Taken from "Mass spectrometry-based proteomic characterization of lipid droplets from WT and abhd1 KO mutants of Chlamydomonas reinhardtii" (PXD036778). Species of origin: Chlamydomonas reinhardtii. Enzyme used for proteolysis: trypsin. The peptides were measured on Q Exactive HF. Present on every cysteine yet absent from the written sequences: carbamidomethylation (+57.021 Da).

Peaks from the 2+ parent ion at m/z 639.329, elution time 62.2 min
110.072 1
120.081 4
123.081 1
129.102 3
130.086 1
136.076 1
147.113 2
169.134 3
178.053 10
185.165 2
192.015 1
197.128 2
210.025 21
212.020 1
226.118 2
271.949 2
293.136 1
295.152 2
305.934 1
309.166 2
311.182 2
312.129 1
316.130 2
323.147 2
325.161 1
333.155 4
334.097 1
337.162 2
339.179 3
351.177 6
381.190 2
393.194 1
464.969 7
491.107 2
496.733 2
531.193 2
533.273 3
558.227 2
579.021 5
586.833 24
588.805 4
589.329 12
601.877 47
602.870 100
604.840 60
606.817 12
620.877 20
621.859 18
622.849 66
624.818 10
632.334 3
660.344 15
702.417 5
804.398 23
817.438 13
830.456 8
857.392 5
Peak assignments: {"y1 +K": 147.11, "y6": 589.33, "y7 +I": 702.42, "y8 +D": 817.44, "b3 +QGF": 333.16, "y1-18": 129.10, "y1-17": 130.09, "b3-17": 316.13, "b5-18": 558.23, "immonium F": 120.08}
Top hit: QGFQDIGANSIK [90%]
Mods: none
Elemental formula: C55H88N16O19
Calculated monoisotopic mass: 1276.6412 Da
Matched intensity: 9%
Backbone bonds with an ion: 5 of 11
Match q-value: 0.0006
From protein: Inosine-5'-monophosphate dehydrogenase (CHLRE_14g614300v5, A8JAP7)
Location: 459-470